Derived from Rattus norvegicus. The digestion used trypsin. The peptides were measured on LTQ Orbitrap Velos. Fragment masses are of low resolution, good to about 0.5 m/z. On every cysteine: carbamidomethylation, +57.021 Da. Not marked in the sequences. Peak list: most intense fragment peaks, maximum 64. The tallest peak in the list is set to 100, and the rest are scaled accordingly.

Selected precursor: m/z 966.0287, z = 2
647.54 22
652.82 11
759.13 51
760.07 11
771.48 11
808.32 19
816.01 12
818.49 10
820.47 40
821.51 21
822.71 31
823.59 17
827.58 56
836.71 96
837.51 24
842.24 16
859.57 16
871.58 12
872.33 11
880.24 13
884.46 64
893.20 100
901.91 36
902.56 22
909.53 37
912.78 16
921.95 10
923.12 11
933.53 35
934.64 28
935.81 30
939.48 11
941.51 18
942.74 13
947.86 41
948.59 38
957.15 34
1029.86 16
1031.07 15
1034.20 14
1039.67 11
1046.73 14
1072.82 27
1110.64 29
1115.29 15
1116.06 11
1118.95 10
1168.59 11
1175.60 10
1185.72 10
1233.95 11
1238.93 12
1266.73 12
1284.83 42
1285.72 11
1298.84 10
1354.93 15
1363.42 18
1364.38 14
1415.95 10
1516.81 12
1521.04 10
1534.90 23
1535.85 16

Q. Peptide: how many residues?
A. Residue count: 17.

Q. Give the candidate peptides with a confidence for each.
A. EGIDRTVMGILVSYHIK
Confidence: secure, 99%

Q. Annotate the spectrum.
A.
647.54	y5
759.13	y13++
771.48	b7
836.71	b15++
859.57	y7
893.20	b16++
901.91	y16++
902.56	b8
941.51	b9-H2O
957.15	precursor-H2O++
1029.86	y9
1185.72	b11
1266.73	b12-H2O
1284.83	b12
1285.72	b12 13C
1516.81	b14-H2O or y13
1534.90	b14
1535.85	b14 13C

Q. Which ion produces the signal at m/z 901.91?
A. mz=901.91; ion=y16++; description=the last 16 residues (GIDRTVMGILVSYHIK), charge 2+

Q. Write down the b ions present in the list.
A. b7, b8, b11, b12, b14, b15 and b16.

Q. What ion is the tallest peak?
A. What appears at m/z 893.20 is b16++, namely the first 16 residues (EGIDRTVMGILVSYHI), charge 2+.